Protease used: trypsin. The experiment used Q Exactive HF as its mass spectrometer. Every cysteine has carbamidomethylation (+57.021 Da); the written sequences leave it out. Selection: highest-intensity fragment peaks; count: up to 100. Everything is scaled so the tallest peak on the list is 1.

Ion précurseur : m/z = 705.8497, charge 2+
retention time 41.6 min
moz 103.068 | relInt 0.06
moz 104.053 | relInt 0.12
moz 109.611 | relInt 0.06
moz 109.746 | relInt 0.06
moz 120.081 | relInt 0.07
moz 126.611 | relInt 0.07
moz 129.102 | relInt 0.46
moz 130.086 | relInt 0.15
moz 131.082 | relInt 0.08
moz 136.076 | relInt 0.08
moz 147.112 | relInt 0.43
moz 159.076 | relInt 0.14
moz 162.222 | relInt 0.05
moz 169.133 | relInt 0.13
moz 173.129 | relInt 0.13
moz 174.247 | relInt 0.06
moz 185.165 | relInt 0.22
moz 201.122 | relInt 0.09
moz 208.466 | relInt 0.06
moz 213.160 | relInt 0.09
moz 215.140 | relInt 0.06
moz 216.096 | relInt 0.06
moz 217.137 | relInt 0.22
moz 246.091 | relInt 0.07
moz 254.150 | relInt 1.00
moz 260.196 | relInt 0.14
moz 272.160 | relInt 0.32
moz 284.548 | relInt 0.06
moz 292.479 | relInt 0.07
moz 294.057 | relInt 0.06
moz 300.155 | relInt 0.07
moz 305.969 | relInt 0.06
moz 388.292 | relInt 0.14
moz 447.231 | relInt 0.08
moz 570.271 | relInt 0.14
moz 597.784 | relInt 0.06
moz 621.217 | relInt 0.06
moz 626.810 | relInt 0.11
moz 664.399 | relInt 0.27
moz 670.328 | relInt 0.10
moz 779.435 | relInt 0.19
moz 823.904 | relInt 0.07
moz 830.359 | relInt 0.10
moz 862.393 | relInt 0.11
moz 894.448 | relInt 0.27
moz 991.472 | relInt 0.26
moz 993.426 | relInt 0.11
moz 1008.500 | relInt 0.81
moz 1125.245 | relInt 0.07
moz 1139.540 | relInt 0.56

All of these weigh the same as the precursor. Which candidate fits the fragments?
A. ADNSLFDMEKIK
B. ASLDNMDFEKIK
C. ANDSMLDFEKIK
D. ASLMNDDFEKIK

Which one? D, ASLMNDDFEKIK. b and y ions with a match: 4 for A, 11 for B, 6 for C and 13 for D.

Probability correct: 99%
Marked peaks: 104.05 [M immonium] | 120.08 [F immonium] | 129.10 [y_1-H2O] | 130.09 [y_1-NH3] | 131.08 [a_2] | 147.11 [y_1] | 159.08 [b_2] | 173.13 [internal-SL-CO] | 201.12 [internal-SL] | 246.09 [internal-MN] | 254.15 [b_3-H2O] | 260.20 [y_2] | 272.16 [b_3] | 388.29 [y_3] | 570.27 [y_9^2] | 626.81 [y_10^2] | 664.40 [y_5] | 670.33 [y_11^2] | 779.44 [y_6] | 894.45 [y_7] | 991.47 [y_8-NH3] | 1008.50 [y_8] | 1139.54 [y_9]